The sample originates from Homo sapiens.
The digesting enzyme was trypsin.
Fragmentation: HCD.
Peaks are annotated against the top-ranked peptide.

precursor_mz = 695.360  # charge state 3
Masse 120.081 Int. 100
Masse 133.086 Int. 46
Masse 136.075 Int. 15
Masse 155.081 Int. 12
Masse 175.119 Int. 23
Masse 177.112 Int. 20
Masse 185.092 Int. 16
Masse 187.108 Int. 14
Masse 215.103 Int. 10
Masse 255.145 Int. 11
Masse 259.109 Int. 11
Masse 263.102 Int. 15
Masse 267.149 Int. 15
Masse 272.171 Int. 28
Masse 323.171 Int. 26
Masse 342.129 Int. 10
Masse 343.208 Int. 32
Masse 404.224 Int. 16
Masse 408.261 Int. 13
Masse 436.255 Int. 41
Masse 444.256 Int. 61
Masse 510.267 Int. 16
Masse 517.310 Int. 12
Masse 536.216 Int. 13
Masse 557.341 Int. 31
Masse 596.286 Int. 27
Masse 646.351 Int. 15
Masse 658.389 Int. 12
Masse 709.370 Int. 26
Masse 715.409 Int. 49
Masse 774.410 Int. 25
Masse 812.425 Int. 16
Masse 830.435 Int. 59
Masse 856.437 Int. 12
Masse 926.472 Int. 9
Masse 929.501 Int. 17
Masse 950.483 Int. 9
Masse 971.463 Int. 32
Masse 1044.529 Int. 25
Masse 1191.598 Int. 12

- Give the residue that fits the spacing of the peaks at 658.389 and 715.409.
  The step is 57.020; glycine (G) has residue mass 57.021 and matches it.

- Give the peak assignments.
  [(120.08, "Imm-F"), (444.26, "y4"), (830.44, "y8"), (715.41, "y7"), (436.26, "int. PGPAL"), (343.21, "y3"), (557.34, "y5"), (272.17, "y2"), (596.29, "int. PGPALC[Carbamidomethyl]"), (323.17, "int. APGP"), (1044.53, "y10"), (175.12, "y1"), (929.50, "y9"), (812.43, "y8-18"), (185.09, "b2"), (263.10, "int. FD"), (187.11, "int. DV-28"), (536.22, "int. C[Carbamidomethyl]LFD"), (1191.60, "y11"), (155.08, "int. PG"), (658.39, "y6"), (255.15, "y2-17"), (215.10, "int. DV"), (950.48, "y18(2+)")]

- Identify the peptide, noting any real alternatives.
  - [Acetyl]-AAPGPALC[Carbamidomethyl]LFDVDGTLTAPR: fairly high

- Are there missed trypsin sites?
  Missed sites: 0.

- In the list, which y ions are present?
  y1, y2, y3, y4, y5, y6, y7, y8, y9, y10, y11 and y18.

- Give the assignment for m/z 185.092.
  Ion b2 is the peak at m/z 185.092: the first 2 residues (AA), charge 1+.